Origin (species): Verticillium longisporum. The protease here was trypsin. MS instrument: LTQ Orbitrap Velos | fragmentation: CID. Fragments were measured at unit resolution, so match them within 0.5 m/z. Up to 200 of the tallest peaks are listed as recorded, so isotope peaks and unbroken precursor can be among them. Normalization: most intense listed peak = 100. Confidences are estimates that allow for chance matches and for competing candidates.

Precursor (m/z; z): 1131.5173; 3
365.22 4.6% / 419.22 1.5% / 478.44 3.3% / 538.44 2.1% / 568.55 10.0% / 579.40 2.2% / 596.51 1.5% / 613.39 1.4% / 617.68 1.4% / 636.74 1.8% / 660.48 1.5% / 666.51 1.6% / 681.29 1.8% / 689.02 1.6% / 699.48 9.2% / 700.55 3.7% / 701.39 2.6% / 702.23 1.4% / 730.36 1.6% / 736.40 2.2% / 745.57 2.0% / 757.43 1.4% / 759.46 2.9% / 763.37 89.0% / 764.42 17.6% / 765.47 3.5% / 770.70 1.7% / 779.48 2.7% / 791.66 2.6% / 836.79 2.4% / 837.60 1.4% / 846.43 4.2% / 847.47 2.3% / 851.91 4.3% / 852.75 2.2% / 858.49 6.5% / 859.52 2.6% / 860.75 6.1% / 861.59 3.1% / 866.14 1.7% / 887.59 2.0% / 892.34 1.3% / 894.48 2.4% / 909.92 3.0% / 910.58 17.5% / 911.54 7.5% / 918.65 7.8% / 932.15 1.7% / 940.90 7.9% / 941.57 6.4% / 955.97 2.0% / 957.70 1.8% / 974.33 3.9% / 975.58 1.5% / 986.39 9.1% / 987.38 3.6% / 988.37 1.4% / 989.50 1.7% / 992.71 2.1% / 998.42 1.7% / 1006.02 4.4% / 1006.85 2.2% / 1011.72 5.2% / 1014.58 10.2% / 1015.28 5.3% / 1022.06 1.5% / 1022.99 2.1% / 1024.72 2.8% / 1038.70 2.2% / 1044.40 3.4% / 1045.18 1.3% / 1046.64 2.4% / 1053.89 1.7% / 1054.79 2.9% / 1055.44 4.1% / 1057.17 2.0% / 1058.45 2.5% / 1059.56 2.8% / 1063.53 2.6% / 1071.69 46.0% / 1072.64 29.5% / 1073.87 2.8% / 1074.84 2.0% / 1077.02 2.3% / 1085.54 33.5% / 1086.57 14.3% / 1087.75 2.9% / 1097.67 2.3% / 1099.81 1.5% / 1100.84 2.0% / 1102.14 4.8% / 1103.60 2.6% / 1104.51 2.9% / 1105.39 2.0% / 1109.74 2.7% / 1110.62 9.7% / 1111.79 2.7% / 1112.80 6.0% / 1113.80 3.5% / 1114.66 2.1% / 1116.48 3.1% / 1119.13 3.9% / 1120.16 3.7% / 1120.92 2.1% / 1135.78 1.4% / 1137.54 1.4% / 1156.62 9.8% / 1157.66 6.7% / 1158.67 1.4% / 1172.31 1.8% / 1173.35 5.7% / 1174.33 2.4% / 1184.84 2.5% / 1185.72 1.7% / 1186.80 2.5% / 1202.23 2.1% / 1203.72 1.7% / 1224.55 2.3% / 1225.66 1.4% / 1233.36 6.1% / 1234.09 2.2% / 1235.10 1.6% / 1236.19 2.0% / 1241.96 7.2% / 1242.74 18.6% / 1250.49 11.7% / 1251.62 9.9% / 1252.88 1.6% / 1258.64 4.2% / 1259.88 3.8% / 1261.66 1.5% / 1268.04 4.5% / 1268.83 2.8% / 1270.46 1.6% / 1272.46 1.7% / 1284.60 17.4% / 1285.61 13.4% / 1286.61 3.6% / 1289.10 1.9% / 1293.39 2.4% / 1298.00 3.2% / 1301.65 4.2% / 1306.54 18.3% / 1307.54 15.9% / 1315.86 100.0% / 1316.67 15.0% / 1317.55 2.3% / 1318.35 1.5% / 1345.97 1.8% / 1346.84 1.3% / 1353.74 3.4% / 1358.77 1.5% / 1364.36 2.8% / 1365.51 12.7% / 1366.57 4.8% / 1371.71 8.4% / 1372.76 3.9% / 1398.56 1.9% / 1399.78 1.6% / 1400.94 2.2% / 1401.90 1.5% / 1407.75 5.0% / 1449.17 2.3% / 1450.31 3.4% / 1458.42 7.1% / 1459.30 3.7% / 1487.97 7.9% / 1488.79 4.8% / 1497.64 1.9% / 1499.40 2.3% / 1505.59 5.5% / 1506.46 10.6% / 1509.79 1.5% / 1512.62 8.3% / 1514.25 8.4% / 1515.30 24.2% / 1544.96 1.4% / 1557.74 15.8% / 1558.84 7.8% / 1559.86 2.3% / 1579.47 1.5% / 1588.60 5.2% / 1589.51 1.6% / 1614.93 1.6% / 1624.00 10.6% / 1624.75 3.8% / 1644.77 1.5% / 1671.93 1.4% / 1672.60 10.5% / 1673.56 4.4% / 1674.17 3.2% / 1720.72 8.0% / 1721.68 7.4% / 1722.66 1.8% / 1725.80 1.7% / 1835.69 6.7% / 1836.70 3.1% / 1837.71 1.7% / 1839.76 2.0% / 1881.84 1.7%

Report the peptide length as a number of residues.
It contains 29 residues.

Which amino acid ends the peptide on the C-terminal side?
K (lysine).

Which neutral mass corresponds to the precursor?
3391.530 Da, i.e. (m/z − 1.00728) × 3.

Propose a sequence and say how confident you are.
FDRPGGEVQVAQSWYC(cam)FDDPQFPSTIM(ox)AK (99%)

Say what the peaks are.
365.22 y(3)
568.55 y(10)^2+
759.46 b(7)
763.37 y(7)
764.42 y(7) isotope
858.49 b(8)
859.52 b(8) isotope
910.58 y(8)
911.54 y(8) isotope
986.39 b(9)
987.38 b(9) isotope
1014.58 b(17)^2+
1071.69 b(18)^2+
1085.54 b(10)
1086.57 b(10) isotope
1119.13 y(18)^2+
1156.62 b(11)
1157.66 b(11) isotope
1250.49 y(11)
1251.62 y(11) isotope
1284.60 b(12)
1285.61 b(12) isotope
1306.54 b(22)-18^2+
1315.86 b(22)^2+
1365.51 y(12)
1366.57 y(12) isotope
1371.71 b(13)
1372.76 b(13) isotope
1512.62 y(13)
1557.74 b(14)
1558.84 b(14) isotope
1624.00 b(28)^2+
1672.60 y(14)
1673.56 y(14) isotope
1720.72 b(15)
1721.68 b(15) isotope
1835.69 y(15)
1836.70 y(15) isotope